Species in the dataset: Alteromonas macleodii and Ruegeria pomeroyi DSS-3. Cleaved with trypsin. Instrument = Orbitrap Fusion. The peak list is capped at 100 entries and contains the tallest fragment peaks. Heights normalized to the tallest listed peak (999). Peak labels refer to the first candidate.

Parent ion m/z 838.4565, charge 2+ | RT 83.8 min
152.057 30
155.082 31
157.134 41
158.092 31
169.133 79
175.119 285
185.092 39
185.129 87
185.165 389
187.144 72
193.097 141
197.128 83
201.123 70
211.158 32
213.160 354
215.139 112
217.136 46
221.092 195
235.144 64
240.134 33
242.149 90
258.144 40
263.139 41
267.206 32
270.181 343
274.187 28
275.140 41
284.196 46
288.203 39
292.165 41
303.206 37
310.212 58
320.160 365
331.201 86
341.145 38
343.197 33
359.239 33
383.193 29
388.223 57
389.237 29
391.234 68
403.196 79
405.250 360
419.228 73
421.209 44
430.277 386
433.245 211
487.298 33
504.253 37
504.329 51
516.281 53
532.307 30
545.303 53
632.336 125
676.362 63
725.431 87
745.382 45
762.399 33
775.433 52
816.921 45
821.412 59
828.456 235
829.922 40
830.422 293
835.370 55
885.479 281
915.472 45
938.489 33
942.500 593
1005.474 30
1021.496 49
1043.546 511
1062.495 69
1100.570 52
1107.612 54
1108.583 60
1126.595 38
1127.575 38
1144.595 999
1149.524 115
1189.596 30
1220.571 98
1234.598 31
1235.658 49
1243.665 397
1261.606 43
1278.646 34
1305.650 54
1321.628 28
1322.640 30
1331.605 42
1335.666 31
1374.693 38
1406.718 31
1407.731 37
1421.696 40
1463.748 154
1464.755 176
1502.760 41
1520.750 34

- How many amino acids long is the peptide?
  17 amino acid residues.

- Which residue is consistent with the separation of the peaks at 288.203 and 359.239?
  Subtraction gives 71.036, which matches the residue mass of alanine (A) (71.037).

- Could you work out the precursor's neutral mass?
  Taking the proton mass 1.00728 off the m/z and then multiplying by 2 gives 1674.898 Da.

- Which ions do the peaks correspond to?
  175.12 (y(1)) | 288.20 (y(2)) | 359.24 (y(3)) | 430.28 (y(4)) | 545.30 (y(5)) | 632.34 (y(6)) | 828.46 (y(8)) | 885.48 (y(9)) | 942.50 (y(10)) | 1043.55 (y(11)) | 1144.60 (y(12)) | 1243.67 (y(13)) | 1406.72 (y(14)) | 1463.75 (y(15)) | 213.16 (b(2)) | 270.18 (b(3)) | 433.25 (b(4)) | 158.09 (y(1)-NH3) | 1127.58 (y(12)-NH3) | 185.17 (a(2)) | 405.25 (a(4)) | 155.08 (int GP) | 157.13 (int AL-CO) | 169.13 (int PV-CO) | 185.13 (int AL) | 193.10 (int GY-CO) | 197.13 (int PV) | 201.12 (int VT) | 221.09 (int GY) | 235.14 (int YV-CO) | 263.14 (int YV) | 320.16 (int VGY) | 419.23 (int VGYV) | 421.21 (int GYVT) | 1407.73 (y(14) isotope) | 1464.76 (y(15) isotope)

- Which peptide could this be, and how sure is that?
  {"LVGYVTTGGPVSDAALR": "99%"}
Likely co-fragmented peptide: ITIQASGGLSDEDIEK/2 at m/z 838.42, with 215.14 (b(2)) | 389.24 (y(3)) | 835.37 (y(7)) | 1005.47 (y(9)) | 1062.50 (y(10)) | 1149.52 (y(11)) | 1220.57 (y(12))